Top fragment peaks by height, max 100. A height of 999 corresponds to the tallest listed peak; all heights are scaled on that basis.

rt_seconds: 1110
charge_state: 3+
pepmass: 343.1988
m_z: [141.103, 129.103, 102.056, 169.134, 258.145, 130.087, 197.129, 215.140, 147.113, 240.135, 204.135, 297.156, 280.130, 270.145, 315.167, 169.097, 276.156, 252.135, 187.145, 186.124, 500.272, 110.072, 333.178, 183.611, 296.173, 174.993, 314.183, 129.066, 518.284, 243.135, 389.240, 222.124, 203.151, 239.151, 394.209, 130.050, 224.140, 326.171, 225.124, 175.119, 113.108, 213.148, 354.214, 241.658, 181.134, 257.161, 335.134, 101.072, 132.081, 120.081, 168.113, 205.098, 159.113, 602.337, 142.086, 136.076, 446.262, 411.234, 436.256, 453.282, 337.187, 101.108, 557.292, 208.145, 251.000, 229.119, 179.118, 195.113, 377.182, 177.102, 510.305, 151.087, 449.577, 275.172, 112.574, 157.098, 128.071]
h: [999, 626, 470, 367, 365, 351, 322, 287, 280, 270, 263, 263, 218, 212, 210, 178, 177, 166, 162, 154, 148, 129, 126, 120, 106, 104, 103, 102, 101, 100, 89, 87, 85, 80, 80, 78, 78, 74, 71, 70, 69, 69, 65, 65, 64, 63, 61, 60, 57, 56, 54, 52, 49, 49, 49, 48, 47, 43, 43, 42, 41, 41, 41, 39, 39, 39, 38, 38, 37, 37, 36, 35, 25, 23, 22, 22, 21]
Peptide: [Carbamidomethyl]-KQPVEIEK
Estimated confidence: 0.65
Other candidates: K[Carbamidomethyl]QPVEIEK - 0.25
Same sequence; the site is what is uncertain.
Protein match: Haptoglobin (LOC100067869, F6XWM5)
Position in protein: 188-195
Protein's organism: Equus caballus
Observed mass: 1026.575 Da
Fragment ions (first sequence):
101.072,immonium Q
101.108,immonium K
102.056,immonium E
129.103,y1-H2O+
130.087,y1-NH3+
147.113,y1+
186.124,b1+
258.145,y2-H2O+
276.156,y2+
296.173,b2-H2O+
297.156,b2-NH3+
314.183,b2+
326.171,PVE internal
389.240,y3+
394.209,b3-NH3+
411.234,b3+
500.272,y4-H2O+
510.305,b4+
518.284,y4+

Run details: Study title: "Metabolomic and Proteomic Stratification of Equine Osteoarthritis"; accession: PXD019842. The sample was prepared from Equus caballus. The sample: material: synovial fluid; extract: native (no depletion). Proteins were digested with trypsin. For these measurements the instrument was Q Exactive.